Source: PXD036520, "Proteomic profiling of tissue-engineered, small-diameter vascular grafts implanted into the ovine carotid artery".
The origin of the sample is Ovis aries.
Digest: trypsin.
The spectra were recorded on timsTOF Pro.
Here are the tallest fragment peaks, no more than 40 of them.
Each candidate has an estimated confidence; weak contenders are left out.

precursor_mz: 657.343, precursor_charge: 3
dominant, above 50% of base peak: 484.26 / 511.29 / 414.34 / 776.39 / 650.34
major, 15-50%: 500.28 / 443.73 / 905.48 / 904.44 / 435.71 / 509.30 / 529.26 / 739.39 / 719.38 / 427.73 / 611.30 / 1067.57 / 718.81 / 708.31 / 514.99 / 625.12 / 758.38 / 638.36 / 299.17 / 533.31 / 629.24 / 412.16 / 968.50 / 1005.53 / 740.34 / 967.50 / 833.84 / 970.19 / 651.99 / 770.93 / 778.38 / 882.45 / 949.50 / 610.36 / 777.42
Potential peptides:
* LDVKAPDVEVQGADWSLK | 90%
Chemical formula: C88H140N22O29
Calculated mass: 1969.0157 Da
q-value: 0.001
Observed mass: 1969.007 Da
Fragment annotation: y4 at 533.31, y6 at 719.38, y7 at 776.39, y8 at 904.44, b7 at 739.39, b9 at 967.50, b9 2+ at 484.26, y7-H2O at 758.38, y8-H2O 2+ at 443.73, b5-H2O at 509.30, b9-H2O at 949.50, b9 13C at 968.50